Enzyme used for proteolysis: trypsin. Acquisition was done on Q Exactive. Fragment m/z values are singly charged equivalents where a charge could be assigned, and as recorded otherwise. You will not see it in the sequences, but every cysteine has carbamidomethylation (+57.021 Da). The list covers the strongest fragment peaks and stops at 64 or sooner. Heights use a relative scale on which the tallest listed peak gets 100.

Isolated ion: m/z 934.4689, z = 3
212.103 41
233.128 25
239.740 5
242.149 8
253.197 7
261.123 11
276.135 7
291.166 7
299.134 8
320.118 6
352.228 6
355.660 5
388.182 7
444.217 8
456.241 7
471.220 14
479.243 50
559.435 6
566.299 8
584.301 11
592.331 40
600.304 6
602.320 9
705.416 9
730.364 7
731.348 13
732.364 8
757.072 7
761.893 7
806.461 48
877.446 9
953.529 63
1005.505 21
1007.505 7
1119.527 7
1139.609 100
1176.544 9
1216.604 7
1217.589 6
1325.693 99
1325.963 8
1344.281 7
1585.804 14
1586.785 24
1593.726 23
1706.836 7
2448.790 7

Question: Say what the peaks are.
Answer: y(3) +SGK = 291.17; y(5) +ST = 479.24; y(6) +I = 592.33; y(7) +I = 705.42; y(8) +T = 806.46; y(9) +F = 953.53; y(10) +W = 1139.61; y(11) +W = 1325.69; y(13) +PY = 1585.80; b(5) = 388.18; b(7) +TI = 602.32; b(8) +Q = 730.36; b(9) +F = 877.45; b(10) +Q = 1005.51; b(12) +PN = 1216.60; b(4)-H2O = 299.13; b(6)-H2O = 471.22; b(7)-H2O = 584.30; internal PN = 212.10; internal PY-CO = 233.13; internal IQ = 242.15; internal PY = 261.12; internal QF = 276.14

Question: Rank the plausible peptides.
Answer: ATSGATIQFQPNPYWWFTIISTSGK (secure)